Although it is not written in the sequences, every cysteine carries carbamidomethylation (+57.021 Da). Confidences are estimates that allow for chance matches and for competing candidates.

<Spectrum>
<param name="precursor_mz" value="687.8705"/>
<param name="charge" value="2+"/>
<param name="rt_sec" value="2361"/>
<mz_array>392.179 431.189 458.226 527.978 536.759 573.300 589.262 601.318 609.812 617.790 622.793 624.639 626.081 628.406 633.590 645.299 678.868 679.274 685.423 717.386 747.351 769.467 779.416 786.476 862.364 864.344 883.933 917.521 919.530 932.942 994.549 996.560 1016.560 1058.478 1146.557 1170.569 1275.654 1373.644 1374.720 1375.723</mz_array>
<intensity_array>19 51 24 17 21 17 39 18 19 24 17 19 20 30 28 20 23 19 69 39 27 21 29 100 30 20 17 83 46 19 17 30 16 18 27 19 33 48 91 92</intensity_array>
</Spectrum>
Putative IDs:
#1 VGSDVMTGPLSAIK: 90%
Calculated monoisotopic mass: 1373.7225 Da; Error: +2.9 ppm; Cleavages seen: 6 of 13; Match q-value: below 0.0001; Source protein: Probable transaldolase (tal, A5FID4)
Fragment matches: [(786.476, "y8+"), (917.521, "y9+"), (685.423, "y7+"), (589.262, "b6+"), (1275.654, "y13+"), (628.406, "y6+"), (458.226, "b5+"), (678.868, "p-H2O++"), (609.812, "y12++"), (601.318, "y12-NH3++")]

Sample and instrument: The sample is from Flavobacterium johnsoniae. Protease for the digest: trypsin. Instrument | timsTOF Pro.